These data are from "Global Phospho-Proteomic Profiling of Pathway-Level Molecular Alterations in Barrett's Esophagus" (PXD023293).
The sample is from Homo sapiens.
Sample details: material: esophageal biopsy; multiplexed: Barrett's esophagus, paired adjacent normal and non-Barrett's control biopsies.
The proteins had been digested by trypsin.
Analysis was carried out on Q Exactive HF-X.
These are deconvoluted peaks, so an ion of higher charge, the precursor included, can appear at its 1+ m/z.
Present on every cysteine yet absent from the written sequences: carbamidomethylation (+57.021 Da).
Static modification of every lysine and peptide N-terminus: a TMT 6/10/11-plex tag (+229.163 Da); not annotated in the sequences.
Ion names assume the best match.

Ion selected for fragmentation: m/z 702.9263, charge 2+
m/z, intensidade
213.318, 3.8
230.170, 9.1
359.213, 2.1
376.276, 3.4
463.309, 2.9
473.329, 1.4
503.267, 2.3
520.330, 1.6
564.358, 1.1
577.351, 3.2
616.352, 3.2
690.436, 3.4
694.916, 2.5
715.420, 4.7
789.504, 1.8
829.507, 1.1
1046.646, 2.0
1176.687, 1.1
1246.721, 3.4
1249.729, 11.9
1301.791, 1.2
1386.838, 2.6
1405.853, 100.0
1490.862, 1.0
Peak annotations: 230.170 is whole tag | 715.420 is b5 | 690.436 is y4 | 376.276 is y1 | 616.352 is b4 | 577.351 is y3 | 463.309 is y2 | 503.267 is b3 | 359.213 is b1 | 1046.646 is y8 | 789.504 is y5
Top hit: EGSLVINSK - near certain
PTMs: only the fixed ones
Elemental formula: C56[13C]8H111N13[15N]2O19
Cleavages seen: 7 of 8
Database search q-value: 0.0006
Protein's organism: Homo sapiens
Measured neutral mass: 1403.838 Da
Order taken from the database: G2-S3